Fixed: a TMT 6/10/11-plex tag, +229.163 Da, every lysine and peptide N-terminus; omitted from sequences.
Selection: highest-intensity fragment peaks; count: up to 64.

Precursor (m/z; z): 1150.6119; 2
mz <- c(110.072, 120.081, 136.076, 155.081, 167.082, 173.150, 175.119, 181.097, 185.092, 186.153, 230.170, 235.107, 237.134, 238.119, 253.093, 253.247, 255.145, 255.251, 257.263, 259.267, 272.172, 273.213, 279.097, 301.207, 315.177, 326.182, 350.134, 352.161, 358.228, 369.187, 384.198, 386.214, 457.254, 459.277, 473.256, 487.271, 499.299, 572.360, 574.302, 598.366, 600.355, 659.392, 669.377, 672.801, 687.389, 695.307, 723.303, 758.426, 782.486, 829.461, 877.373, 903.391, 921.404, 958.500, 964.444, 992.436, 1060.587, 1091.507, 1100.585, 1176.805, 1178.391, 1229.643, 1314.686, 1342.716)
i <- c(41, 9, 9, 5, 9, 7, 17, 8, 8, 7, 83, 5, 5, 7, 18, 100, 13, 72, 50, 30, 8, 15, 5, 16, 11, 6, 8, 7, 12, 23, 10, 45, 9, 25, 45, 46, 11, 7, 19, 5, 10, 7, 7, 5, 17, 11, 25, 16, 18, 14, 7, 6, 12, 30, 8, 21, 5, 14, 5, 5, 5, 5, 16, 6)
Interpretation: AGELSAAELENVMTVVANPR [good]
PTMs: only the fixed ones
Elemental formula: C95[13C]4H167N26[15N]O33S
Theoretical neutral mass: 2299.2045 Da
Mass error: +2.1 ppm
Bond coverage: 14 of 19
Protein: Ribosomal 40S subunit protein S18A (KIW84_012655, A0A9D5GWX8)
Residues: 56-75
Species: Pisum sativum
Observed mass: 2299.209 Da
Order taken from the database: L9-E10, V12-V16
Annotation: y1+ at 175.12 | whole tag at 230.17 | y2-NH3+ at 255.15 | y2+ at 272.17 | a1+ at 273.21 | b1+ at 301.21 | b2+ at 358.23 | y3-NH3+ at 369.19 | y3+ at 386.21 | y4+ at 457.25 | a3+ at 459.28 | b3+ at 487.27 | a4+ at 572.36 | b4+ at 600.36 | a5+ at 659.39 | b5-H2O+ at 669.38 | b5+ at 687.39 | b6+ at 758.43 | b7+ at 829.46 | b8+ at 958.50 | y10+ at 1100.59 | b11+ at 1314.69 | y12+ at 1342.72

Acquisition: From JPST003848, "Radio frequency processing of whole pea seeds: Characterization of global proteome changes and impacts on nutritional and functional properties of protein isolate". The material is from Lathyrus oleraceus subsp. oleraceus. The sample: material: seed protein isolate. Protease for the digest: trypsin. Source instrument: Q Exactive.